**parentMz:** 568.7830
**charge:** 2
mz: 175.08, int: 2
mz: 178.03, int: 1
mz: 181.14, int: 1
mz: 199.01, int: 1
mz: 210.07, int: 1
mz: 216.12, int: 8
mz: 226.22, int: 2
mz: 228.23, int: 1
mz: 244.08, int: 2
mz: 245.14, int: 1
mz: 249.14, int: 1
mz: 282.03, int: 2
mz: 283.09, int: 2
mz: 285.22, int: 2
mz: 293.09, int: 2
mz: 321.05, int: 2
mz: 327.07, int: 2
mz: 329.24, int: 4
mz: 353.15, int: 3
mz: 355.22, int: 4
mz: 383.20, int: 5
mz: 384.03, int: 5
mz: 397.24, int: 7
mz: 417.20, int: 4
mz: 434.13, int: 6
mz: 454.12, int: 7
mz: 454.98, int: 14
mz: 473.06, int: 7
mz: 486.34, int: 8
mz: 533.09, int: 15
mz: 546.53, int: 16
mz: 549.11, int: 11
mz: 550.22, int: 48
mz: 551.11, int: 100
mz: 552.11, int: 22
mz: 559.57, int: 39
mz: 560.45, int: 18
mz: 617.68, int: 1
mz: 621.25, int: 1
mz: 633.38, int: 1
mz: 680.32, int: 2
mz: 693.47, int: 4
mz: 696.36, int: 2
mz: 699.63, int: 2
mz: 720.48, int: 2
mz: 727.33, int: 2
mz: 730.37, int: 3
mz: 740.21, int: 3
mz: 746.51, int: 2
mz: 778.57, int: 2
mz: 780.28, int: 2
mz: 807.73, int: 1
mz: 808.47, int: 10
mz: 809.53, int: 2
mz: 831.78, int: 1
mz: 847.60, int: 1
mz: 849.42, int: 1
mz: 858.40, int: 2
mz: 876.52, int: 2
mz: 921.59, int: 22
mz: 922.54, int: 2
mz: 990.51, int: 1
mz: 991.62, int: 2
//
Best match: SQLDEFK(+27.99)NK (fairly high)
Mods: formylation on K7
Molecular formula: C49H77N13O18
Theoretical neutral mass: 1135.5510 Da
Bond coverage: 4 of 8
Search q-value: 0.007
Order not shown by the fragments: S1-Q2, E5-F6, K7-K9
Peaks accounted for:
ion	m/z
y(3)	417.20
y(5)	693.47
y(6)	808.47
y(7)	921.59
b(2)	216.12
b(3)	329.24
b(6)	720.48
precursor-H2O^2	559.57
y(6) isotope	809.53
y(7) isotope	922.54

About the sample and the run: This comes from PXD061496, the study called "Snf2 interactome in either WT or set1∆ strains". Taxon: Saccharomyces cerevisiae. Sample details: material: Snf2-GFP affinity purification; extract: GFP nanobody pull-down, in-gel trypsin digest. enzyme=trypsin. Tandem mass spectra were obtained on Orbitrap Fusion. Fragment masses are of low resolution, good to about 0.5 m/z.